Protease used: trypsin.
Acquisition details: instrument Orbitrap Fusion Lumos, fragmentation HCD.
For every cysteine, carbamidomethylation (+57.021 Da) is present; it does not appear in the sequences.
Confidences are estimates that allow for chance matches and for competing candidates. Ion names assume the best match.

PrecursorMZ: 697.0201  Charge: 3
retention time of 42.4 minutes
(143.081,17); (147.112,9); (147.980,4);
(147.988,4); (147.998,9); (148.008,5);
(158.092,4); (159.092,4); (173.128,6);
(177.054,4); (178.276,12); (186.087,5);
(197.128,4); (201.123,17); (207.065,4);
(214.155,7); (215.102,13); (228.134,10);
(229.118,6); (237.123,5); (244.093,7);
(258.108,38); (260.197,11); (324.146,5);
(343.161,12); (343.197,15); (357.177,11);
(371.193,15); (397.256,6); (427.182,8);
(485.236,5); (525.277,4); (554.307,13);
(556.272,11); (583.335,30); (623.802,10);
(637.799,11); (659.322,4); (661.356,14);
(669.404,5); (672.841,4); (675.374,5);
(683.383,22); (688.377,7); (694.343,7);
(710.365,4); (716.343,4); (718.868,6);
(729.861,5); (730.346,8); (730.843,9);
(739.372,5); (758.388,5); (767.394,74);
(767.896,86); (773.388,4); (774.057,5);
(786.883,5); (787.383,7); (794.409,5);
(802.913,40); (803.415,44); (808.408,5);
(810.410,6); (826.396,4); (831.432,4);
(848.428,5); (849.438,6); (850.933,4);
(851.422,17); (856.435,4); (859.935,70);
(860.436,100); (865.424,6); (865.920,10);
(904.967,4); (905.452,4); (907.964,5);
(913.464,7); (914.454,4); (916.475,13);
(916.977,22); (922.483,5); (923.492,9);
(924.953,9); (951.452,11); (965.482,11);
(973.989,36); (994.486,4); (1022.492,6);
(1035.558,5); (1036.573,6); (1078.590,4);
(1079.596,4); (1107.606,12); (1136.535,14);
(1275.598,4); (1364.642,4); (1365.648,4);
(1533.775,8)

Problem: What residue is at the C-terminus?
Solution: Lysine, i.e. K.

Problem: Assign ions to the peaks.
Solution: 860.44 y15++ 13C, 767.90 y13++ 13C, 767.39 y13++, 859.94 y15++, 803.42 y14++ 13C, 802.91 y14++, 258.11 b2+, 973.99 y17++, 583.34 y4+, 916.98 y16++ 13C, 851.42 y15-NH3++, 201.12 internal-DI-CO, 143.08 b1+, 371.19 b3+, 343.20 a3+, 661.36 y11++, 554.31 y9++, 215.10 internal-DV, 916.48 y16++, 1107.61 y9+, 343.16 internal-DIN, 965.48 y17-NH3++, 556.27 b5+, 260.20 y2+, 228.13 internal-IN, 147.11 y1+, 427.18 internal-PDVD, 1533.78 y13+, 229.12 internal-DI, 397.26 y3+, 718.87 y12++, 758.39 y13-H2O++, 485.24 b4+, 907.96 y16-NH3++, 324.15 internal-WH, 186.09 internal-NA, 159.09 imm(W), 850.93 y15-H2O++, 158.09 internal-NA-CO

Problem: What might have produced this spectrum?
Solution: (+43.01)-VDINAPDVDVRGPDWHLK, strong, 85%

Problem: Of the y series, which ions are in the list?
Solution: y1, y2, y3, y4, y9, y11, y12, y13, y14, y15, y16 and y17.

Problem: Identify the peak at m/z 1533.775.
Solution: The peak at m/z 1533.775 is the ion y13+, which here means the last 13 residues (PDVDVRGPDWHLK), charge 1+.

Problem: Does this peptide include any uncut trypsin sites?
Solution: 1 in total, after R11.

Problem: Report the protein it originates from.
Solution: Neuroblast differentiation-associated protein AHNAK (AHNAK, Q09666, Homo sapiens), residues 3914 to 3931 (shared; other genes: 1).